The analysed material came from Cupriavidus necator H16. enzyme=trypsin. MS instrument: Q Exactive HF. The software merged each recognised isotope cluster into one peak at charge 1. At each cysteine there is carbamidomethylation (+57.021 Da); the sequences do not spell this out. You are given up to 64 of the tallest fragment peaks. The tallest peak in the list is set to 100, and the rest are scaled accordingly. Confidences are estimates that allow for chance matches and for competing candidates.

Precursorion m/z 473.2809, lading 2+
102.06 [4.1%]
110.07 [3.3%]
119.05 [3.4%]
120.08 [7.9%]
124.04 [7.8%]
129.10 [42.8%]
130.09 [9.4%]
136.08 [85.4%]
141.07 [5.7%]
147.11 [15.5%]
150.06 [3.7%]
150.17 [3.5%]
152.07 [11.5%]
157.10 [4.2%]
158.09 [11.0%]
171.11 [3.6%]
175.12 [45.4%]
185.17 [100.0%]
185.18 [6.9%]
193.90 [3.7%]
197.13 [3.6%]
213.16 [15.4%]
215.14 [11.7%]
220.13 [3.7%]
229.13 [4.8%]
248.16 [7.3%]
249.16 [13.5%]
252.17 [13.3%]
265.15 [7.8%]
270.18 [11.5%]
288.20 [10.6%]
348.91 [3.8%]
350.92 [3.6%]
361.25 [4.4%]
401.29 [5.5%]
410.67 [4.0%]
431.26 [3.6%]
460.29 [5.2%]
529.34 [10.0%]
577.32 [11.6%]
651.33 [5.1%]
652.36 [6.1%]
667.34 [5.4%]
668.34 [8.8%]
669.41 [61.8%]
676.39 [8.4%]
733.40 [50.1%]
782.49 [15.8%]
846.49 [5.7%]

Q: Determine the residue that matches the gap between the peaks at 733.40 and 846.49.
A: The interval measures 113.09 and matches leucine or isoleucine (L/I), residue mass 113.08.

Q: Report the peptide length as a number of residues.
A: A total of 8 residues.

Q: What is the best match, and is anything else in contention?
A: VLGM(ox)QLLR [high, 99%]

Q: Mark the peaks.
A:
- y1-NH3, 158.09
- internal LG, 171.11
- y1, 175.12
- a2, 185.17
- b2, 213.16
- b3-H2O, 252.17
- b3, 270.18
- y2, 288.20
- y3, 401.29
- y4, 529.34
- y6-CH4SO, 669.41
- y5, 676.39
- y6, 733.40
- y7-CH4SO, 782.49
- y7, 846.49